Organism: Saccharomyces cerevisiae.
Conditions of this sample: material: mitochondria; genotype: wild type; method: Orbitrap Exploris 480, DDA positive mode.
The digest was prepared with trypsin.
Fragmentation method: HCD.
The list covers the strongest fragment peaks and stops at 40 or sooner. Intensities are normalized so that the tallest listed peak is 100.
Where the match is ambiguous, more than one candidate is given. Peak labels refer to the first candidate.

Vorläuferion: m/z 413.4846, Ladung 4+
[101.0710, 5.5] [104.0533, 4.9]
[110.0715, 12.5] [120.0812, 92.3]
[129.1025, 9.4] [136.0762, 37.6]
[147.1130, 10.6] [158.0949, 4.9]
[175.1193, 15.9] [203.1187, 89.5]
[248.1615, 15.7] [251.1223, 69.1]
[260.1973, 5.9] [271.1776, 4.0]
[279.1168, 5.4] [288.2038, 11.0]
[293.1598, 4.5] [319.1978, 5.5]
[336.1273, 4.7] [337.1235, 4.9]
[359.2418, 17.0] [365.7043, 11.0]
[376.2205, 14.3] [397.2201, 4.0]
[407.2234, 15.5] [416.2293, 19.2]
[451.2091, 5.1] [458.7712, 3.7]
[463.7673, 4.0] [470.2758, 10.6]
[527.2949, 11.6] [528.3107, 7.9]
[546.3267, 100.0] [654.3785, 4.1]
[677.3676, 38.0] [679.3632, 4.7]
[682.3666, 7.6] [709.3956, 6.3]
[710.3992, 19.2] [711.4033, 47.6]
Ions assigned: 136.0762 [imm. Y] | 416.2293 [b8^2+] | 359.2418 [y3] | 175.1193 [y1] | 407.2234 [b8-H2O^2+] | 110.0715 [imm. H] | 527.2949 [y5-NH3] | 288.2038 [y2] | 365.7043 [b7^2+] | 470.2758 [y4-NH3] | 682.3666 [b13^2+] | 101.0710 [imm. Q] | 158.0949 [y1-NH3] | 271.1776 [y2-NH3] | 463.7673 [b9-H2O^2+]
Peptide: TGHALLHTLYGQALR
Estimated probability: 90%
Precursor error: +5.5 ppm
Intensity explained: 25%
Bond coverage: 5 of 14
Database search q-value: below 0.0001
Species: Saccharomyces cerevisiae
Precursor neutral mass: 1649.909 Da